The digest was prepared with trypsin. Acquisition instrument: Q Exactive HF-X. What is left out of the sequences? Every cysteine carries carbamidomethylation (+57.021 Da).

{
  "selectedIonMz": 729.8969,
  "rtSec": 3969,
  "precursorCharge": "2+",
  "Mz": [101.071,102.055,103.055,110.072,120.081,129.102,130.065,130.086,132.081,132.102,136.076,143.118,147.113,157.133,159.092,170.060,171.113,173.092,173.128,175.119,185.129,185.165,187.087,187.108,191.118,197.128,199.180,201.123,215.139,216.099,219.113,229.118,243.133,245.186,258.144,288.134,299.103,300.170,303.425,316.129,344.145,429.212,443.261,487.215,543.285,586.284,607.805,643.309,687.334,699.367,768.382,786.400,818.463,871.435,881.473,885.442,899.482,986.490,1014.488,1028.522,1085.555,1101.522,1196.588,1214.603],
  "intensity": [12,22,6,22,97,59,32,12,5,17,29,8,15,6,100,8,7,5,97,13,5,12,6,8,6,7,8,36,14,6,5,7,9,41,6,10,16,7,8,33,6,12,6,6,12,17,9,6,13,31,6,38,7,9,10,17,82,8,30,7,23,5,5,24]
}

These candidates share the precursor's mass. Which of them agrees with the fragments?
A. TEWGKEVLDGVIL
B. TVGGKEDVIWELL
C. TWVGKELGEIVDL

B, i.e. TVGGKEDVIWELL.

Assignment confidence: 0.99
Peak identities:
- 102.055: immonium E
- 132.102: y1
- 159.092: immonium W
- 173.128: a2
- 201.123: b2
- 215.139: internal EL-CO
- 243.133: internal EL
- 245.186: y2
- 258.144: b3
- 288.134: internal WE-CO
- 300.170: internal IW
- 316.129: internal WE
- 344.145: internal EDV
- 429.212: internal IWE
- 443.261: b5
- 543.285: b10 2+
- 607.805: b11 2+
- 687.334: b7
- 768.382: b8-H2O
- 786.400: b8
- 881.473: b9-H2O
- 899.482: b9
- 1085.555: b10
- 1196.588: b11-H2O
- 1214.603: b11